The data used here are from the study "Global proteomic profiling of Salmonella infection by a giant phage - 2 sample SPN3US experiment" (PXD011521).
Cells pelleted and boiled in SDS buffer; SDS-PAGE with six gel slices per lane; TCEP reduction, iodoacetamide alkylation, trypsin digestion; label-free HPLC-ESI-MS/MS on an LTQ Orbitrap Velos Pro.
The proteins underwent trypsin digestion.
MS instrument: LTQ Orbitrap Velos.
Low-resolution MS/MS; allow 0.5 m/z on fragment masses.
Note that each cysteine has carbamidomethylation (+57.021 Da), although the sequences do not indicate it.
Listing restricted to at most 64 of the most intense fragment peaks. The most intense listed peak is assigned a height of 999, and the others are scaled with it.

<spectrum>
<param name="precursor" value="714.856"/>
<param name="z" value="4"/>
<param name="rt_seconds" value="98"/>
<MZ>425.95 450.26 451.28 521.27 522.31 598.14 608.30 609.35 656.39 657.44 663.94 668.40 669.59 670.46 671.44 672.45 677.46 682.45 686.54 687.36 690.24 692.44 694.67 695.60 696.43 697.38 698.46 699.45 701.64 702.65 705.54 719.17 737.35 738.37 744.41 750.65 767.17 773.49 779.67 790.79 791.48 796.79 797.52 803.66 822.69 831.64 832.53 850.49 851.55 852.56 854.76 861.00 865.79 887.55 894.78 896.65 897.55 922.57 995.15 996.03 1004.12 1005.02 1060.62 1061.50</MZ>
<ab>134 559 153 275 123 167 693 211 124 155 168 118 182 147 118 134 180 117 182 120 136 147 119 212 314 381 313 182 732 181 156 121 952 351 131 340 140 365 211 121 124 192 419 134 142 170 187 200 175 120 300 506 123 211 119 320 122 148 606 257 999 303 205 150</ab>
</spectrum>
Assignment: LYTGEIPLFSHYQIESQIESAFQR, high, 90%
Monoisotopic mass: 2855.4130 Da
Share of listed intensity explained: 40%
Bond coverage: 7 of 23
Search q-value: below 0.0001
Precursor neutral mass: 2855.395 Da
Fragment matches:
- 450.26: y3
- 451.28: y3 iso1
- 521.27: y4
- 522.31: y4 iso1
- 608.30: y5
- 609.35: y5 iso1
- 737.35: y6
- 738.37: y6 iso1
- 850.49: y7
- 861.00: y22^3
- 887.55: b8 or b15-H2O^2
- 896.65: b15^2
- 995.15: b17-H2O^2
- 1004.12: b17^2
- 1060.62: b18^2